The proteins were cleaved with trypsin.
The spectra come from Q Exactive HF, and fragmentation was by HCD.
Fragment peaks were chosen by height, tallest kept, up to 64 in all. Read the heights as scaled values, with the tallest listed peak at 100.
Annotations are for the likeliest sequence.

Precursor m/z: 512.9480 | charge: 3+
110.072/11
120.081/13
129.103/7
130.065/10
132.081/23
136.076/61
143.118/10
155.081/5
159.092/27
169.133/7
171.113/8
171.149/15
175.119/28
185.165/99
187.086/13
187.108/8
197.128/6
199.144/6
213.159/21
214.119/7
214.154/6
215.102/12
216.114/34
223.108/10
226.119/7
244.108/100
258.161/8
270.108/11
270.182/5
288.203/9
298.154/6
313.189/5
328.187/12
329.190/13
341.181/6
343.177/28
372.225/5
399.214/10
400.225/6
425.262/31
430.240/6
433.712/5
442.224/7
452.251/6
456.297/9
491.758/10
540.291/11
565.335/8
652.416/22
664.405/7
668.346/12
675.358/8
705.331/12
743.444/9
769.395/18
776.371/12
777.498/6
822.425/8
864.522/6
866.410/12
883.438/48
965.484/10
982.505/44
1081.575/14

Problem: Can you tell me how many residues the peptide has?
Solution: It contains 13 residues.

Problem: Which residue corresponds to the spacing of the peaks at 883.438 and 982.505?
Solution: Measured gap 99.067 versus residue mass 99.068: a match to valine (V).

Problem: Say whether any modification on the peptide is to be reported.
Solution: Nope.

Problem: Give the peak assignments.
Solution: internal GW (244.108); a2 (185.165); y7 (883.438); y8 (982.505); internal GW-CO (216.114); y3 (425.262); internal GWV (343.177); y1 (175.119); W immonium (159.092); b2 (213.159); y6 (769.395); internal VV-CO (171.149); y9 (1081.575); y7-NH3 (866.410); y5 (668.346); y4 (540.291); H immonium (110.072); internal IG-CO (143.118); y8-NH3 (965.484); y8²⁺ (491.758); y2 (288.203); internal IG (171.113); y7²⁺ (442.224); internal VN (214.119); internal VV (199.144); b3 (270.182); internal VVN (313.189); y7-NH3²⁺ (433.712)

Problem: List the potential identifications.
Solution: VIGWVVNTQDHLR (confident, 99%)

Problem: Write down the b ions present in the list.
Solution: b2 and b3.

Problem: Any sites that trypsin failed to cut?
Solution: The peptide contains none.

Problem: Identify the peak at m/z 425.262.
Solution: The ion observed at m/z 425.262 is y3. It represents the last 3 residues (HLR), charge 1+.

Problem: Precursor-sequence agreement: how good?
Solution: The calculated value is m/z 512.9476, and the resulting error is +0.9 ppm.